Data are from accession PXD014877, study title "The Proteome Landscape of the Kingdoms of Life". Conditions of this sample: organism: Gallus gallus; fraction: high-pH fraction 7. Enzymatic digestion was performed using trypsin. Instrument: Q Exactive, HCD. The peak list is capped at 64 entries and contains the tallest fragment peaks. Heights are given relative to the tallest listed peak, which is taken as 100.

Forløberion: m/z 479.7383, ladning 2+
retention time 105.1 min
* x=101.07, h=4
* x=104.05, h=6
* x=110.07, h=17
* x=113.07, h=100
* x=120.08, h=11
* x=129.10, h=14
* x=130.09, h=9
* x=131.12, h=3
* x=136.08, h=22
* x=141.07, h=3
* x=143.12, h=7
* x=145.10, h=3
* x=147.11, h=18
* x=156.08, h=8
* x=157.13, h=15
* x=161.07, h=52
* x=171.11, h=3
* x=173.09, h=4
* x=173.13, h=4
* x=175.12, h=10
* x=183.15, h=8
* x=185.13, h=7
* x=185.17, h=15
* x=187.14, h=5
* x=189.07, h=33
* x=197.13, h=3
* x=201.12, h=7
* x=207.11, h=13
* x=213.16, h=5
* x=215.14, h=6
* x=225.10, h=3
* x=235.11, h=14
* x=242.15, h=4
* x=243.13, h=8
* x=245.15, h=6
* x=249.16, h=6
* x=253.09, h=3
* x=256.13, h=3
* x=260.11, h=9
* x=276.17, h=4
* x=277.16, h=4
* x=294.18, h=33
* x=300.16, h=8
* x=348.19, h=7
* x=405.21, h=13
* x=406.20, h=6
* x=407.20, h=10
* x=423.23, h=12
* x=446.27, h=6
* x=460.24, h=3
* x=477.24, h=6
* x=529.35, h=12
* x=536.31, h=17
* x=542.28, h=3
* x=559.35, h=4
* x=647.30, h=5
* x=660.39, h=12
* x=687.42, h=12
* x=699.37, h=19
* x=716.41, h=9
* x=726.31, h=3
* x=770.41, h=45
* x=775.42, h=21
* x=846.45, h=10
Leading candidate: GMAYIEFK, probability 0.99
Molecular formula: C45H67N9O12S; Error: -1.0 ppm; Intensity explained: 50%; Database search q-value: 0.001; Source protein: Nucleolin (NCL, P15771); Location: 409-416; Species: Gallus gallus; Neutral mass: 957.462 Da; Order not shown by the fragments: G1-M2
Identified fragments:
161.07	a2
770.41	y6
294.18	y2
189.07	b2
136.08	Y immonium
699.37	y5
147.11	y1
536.31	y4
129.10	y1-18
235.11	AY internal
405.21	y3-18
207.11	AY-28 internal
423.23	y3
120.08	F immonium
130.09	y1-17
260.11	b3
243.13	IE internal
348.19	AYI internal
406.20	y3-17
477.24	AYIE internal
215.14	IE-28 internal
104.05	M immonium
277.16	y2-17
276.17	y2-18